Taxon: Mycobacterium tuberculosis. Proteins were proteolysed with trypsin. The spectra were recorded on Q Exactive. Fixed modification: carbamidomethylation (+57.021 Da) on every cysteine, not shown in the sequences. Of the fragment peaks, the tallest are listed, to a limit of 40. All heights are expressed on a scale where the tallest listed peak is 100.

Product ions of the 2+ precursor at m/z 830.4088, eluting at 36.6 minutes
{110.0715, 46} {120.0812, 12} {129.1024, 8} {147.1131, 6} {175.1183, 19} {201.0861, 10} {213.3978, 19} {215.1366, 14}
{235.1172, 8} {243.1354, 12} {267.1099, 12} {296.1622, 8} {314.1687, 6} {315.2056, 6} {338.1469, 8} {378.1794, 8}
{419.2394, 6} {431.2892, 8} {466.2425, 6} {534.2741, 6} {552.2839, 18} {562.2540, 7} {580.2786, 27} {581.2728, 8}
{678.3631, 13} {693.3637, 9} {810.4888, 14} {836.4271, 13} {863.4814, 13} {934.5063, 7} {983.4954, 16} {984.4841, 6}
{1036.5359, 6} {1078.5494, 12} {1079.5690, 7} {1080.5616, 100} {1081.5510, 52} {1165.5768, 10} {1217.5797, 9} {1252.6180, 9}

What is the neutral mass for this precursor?
1658.803 Da; that is (m/z − 1.00728) times 2.

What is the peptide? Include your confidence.
EIAEHPFGTPTFTGR, probability 0.99

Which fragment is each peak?
110.0715 (immonium H), 120.0812 (immonium F), 175.1183 (y1), 201.0861 (int(AE)), 215.1366 (a2), 243.1354 (b2), 267.1099 (int(EH)), 296.1622 (b3-H2O), 314.1687 (b3), 338.1469 (int(AEH)), 552.2839 (a5), 562.2540 (b5-H2O), 580.2786 (b5), 678.3631 (y6), 836.4271 (y8), 983.4954 (y9), 1080.5616 (y10)

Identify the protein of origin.
Protein Rv2993c (Rv2993c, I6Y276), residues 31 to 45.